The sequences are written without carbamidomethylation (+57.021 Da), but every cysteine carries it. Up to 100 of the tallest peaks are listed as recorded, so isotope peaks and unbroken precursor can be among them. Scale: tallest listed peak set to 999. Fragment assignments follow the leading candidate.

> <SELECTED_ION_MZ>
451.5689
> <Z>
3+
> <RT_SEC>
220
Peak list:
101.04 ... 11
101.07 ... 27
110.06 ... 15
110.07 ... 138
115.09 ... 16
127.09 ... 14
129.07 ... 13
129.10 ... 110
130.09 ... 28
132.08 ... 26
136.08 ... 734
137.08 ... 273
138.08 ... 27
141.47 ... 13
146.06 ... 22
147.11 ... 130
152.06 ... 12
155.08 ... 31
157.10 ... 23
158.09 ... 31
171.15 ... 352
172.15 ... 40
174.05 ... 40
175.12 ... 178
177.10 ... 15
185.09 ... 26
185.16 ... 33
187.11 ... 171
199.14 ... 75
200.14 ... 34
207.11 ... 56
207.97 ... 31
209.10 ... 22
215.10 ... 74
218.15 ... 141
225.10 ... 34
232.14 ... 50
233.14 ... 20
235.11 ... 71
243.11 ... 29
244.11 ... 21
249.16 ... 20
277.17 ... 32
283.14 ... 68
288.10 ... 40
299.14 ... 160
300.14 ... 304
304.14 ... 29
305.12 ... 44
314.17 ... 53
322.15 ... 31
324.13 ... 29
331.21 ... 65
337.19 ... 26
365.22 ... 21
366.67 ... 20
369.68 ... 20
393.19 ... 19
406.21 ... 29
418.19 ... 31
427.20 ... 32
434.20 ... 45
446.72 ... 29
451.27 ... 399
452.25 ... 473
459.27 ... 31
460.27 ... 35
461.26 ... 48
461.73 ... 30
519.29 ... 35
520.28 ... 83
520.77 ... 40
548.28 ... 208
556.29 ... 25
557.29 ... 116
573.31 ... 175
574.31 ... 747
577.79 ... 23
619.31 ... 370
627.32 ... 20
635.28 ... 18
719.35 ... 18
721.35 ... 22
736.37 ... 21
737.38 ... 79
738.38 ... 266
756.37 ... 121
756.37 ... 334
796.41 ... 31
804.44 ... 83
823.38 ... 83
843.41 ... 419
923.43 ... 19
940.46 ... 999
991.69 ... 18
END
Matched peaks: 175.12: y(1), 548.28: y(5), 619.31: y(6), 756.37: y(7), 843.41: y(8), 940.46: y(9), 577.79: y(11)++, 627.32: y(12)++, 199.14: b(2), 314.17: b(3), 446.72: b(9)++, 158.09: y(1)-NH3, 738.38: y(7)-H2O, 369.68: y(7)-H2O++, 923.43: y(9)-NH3, 461.73: y(9)-H2O++, 171.15: a(2), 157.10: int PS-CO, 185.09: int PS, 187.11: int VD-CO, 209.10: int HA, 215.10: int VD, 225.10: int SH, 304.14: int PSH-H2O, 322.15: int PSH, 393.19: int PSHA, 101.07: immonium Q, 110.07: immonium H, 172.15: a(2) isotope
Sequence: VVDVPSHASQSAR
How sure: 0.99
Runners-up: none close
PTMs: none
Precursor error: +0.3 ppm
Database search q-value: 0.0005
Measured neutral mass: 1351.685 Da
Order not shown by the fragments: Q10-A12

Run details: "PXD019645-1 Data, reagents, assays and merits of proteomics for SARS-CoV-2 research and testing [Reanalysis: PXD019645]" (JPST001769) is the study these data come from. The sample was digested using trypsin. The instrument was Orbitrap Fusion Lumos.